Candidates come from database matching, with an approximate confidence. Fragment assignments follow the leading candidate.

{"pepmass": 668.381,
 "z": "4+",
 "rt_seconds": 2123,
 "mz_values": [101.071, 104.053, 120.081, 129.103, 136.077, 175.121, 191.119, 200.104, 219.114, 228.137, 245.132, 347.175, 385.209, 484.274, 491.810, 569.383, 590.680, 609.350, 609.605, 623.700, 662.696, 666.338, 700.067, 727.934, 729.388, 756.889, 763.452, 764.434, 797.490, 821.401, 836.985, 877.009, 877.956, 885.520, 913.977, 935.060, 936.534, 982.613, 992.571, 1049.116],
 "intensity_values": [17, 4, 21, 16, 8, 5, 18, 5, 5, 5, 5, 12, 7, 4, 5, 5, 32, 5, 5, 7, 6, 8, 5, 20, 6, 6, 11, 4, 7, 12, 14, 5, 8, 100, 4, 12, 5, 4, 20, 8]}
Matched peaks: 175.12: y1 +R, 569.38: y5, 727.93: y13++, 763.45: y14++ +A, 836.99: y15++ +F, 885.52: y16++ +P, 590.68: y16+++, 935.06: y17++ +V, 623.70: y17+++, 992.57: y18++ +D, 1049.12: y19++ +I, 219.11: b2 +AF, 347.18: b3 +Q, 877.01: y16-NH3++, 191.12: a2, 200.10: internal-QA, 228.14: internal-AGV, 245.13: internal-PF, 385.21: internal-GVID, 101.07: imm. Q, 120.08: imm. F
Candidate: AFQAGVIDVPFAPSRFNVGKILPAR
Estimated probability: 90%
Monoisotopic mass: 2669.4806 Da | Explained intensity: 73% | Backbone bonds with an ion: 11 of 24 | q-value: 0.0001

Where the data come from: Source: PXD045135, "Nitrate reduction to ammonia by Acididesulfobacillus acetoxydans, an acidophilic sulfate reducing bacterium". Sample from Acididesulfobacillus acetoxydans. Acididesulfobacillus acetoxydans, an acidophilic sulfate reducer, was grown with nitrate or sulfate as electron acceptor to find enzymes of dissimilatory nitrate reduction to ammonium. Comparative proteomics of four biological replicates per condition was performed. Sample details: strain: DSM 29876; material: cells; medium: anoxic basal medium with glycerol and yeast extract; time: mid-exponential phase; treatment: sulfate as electron acceptor (20 mM sulfate). The protein sample was treated with trypsin for digestion. The mass spectrometer used was Orbitrap Exploris 480, with HCD as the fragmentation method.